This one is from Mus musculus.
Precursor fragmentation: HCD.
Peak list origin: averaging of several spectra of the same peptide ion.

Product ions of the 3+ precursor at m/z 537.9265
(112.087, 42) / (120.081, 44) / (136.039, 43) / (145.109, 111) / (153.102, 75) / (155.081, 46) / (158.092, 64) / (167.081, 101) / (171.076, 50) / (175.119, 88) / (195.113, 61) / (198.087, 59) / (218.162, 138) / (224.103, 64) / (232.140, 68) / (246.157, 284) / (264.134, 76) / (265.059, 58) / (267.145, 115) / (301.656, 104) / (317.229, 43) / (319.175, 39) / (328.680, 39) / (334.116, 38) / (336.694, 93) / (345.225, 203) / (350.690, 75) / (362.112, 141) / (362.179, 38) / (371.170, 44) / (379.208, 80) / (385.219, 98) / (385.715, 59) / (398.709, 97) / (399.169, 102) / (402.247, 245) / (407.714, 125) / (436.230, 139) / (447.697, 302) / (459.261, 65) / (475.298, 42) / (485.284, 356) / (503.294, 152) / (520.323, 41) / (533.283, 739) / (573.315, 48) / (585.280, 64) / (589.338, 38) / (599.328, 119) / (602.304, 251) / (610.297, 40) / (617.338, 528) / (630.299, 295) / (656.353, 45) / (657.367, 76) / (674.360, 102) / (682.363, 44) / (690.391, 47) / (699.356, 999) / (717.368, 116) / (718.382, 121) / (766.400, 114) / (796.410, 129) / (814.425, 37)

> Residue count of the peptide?
It has 14 residues.

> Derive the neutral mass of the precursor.
Mass (neutral) 1610.758 Da, computed as (m/z − 1.00728) × 3.

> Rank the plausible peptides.
[+144.1021]-TVGTNTPPS[+79.9663]PGFGR [secure, 99%]

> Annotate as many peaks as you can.
699.356 y7-H3PO4+
533.283 y5+
617.338 b5+
485.284 b4-H2O+
447.697 y8++
246.157 b1+
602.304 y6-H3PO4+
402.247 b3+
345.225 b2+
503.294 b4+
362.112 int(PPS[+79.9663])
436.230 y4+
218.162 a1+
796.410 y8-H3PO4+
718.382 b6+
599.328 b5-H2O+
267.145 y5++
145.109 whole tag
301.656 y6-H3PO4++
399.169 y7++
398.709 y8-H3PO4++
175.119 y1+
379.208 y3+
232.140 y2+
158.092 y1-NH3+
195.113 int(PP)
265.059 int(PS[+79.9663])
690.391 a6+
155.081 int(PG)
120.081 imm. F
317.229 a2+
112.087 imm. R-NH3
475.298 a4+
362.179 y3-NH3+
589.338 a5+

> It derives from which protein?
Tensin-1 (Tns1, E9Q0S6), residues 1338 to 1351.

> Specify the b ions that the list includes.
b1, b2, b3, b4, b5 and b6.

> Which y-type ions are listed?
y1, y2, y3, y4, y5, y7 and y8.

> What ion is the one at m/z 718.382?
m/z 718.382: b6+, the first 6 residues (TVGTNT), charge 1+.